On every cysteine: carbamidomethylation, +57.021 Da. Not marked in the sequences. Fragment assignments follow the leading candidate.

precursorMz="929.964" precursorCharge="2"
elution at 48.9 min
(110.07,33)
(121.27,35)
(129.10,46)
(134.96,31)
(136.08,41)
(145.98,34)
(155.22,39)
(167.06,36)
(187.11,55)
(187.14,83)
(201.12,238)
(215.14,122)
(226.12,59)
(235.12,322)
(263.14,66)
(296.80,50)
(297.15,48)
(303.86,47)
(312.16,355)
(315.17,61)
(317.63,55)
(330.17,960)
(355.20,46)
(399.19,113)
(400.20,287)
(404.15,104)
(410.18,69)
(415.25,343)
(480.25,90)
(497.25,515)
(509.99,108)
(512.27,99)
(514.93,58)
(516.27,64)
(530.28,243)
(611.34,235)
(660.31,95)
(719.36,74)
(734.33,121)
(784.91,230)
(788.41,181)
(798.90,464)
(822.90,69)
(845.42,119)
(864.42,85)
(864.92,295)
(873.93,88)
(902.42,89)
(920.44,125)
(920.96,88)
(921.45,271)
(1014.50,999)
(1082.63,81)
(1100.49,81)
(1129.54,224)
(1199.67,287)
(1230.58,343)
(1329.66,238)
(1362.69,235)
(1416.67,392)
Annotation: y2 +ML (263.14), y3 +H (400.20), y4 +P (497.25), y5 +Y (660.31), y6 +K (788.41), y8 +PE (1014.50), y9 +D (1129.54), y10 +T (1230.58), y11 +V (1329.66), y12 +S (1416.67), y14²⁺ +DI (822.90), b2 +LT (215.14), b3 +D (330.17), b5 +IS (530.28), b8 +VTD (845.42), b12 (1362.69), b14²⁺ +PH (798.90), b15²⁺ +M (864.42), y15-NH3²⁺ (864.92), b3-H2O (312.16), b5-H2O (512.27), b6-H2O (611.34), a2 (187.14), precursor-H2O²⁺ (920.96), precursor-NH3²⁺ (921.45), int(SV) (187.11), int(IS) (201.12), int(PH) (235.12), int(PEK) (355.20), imm H (110.07), imm Y (136.08)
Best match: LTDISVTDPEKYPHML, high, 99%
Molecular formula: C83H131N19O27S
Explained intensity: 75%
Cleavages seen: 13 of 15
From protein: U6 snRNA-associated Sm-like protein LSm2 (LSM2, Q9Y333)
Residues: 40-55
Protein's organism: Homo sapiens
Measured neutral mass: 1857.913 Da
Order not fixed by the main ion series: L1-T2, P9-E10

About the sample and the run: Sample species: Homo sapiens. Dissociation method: HCD.